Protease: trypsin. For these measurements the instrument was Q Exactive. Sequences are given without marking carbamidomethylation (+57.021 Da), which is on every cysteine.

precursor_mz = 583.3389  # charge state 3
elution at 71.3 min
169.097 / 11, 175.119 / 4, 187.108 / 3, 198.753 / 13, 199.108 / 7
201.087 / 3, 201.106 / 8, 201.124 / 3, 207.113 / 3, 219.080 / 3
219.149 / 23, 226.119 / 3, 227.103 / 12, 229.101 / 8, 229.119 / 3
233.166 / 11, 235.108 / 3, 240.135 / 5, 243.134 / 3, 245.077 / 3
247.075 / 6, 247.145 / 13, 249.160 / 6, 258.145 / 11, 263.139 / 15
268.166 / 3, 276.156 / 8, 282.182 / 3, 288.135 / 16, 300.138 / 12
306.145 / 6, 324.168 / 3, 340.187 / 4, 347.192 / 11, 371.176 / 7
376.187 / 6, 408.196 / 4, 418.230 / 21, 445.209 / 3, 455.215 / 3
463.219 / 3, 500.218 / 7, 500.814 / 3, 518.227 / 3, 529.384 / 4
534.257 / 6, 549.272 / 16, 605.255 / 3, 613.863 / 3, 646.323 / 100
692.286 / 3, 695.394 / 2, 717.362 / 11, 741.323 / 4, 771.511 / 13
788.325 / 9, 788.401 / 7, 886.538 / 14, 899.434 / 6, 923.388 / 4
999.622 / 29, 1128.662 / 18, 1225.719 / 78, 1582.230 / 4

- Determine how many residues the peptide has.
  Residue count: 14.

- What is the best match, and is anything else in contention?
  FVLYPELDLELLKR
Estimated probability: 99%

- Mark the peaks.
  175.12,y1
529.38,y4
771.51,y6
886.54,y7
999.62,y8
1128.66,y9
1225.72,y10
247.15,b2
219.15,a2
340.19,internal PEL
455.22,internal PELD